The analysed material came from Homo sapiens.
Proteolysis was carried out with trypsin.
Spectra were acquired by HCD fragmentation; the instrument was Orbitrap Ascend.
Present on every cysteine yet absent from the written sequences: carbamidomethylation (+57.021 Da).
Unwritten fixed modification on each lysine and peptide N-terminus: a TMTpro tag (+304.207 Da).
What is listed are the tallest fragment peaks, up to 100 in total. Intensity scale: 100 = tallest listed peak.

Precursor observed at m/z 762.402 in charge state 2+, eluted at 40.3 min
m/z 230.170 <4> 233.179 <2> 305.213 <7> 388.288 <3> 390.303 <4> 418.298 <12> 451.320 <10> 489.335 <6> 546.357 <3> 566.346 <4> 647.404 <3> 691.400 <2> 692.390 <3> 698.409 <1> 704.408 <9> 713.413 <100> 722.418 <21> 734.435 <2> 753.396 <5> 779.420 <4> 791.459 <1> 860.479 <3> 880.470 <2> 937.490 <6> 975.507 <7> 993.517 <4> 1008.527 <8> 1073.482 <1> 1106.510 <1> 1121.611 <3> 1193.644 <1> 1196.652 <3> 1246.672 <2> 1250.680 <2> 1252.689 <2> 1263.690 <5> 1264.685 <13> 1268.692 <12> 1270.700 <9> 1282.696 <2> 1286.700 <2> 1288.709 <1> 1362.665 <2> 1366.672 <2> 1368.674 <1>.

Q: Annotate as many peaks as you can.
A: 451.32 y1 +K | 566.35 y2 +D | 1106.51 y8 | 418.30 b1 +L | 489.34 b2 +A | 546.36 b3 +G | 647.40 b4 +T | 734.44 b5 +S | 791.46 b6 +G | 1073.48 b8 +S(ph)D | 692.39 y4-H3PO4 | 779.42 y5-H3PO4 | 880.47 y6-H3PO4 | 937.49 y7-H3PO4 | 1008.53 y8-H3PO4 | 860.48 b7-H3PO4 | 975.51 b8-H3PO4 | 390.30 a1 | 713.41 parent-H3PO4^2 | 753.40 parent-H2O^2 | 305.21 tag ion

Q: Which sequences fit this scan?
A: LAGTSGS(ph)DK
Est. probability: 99%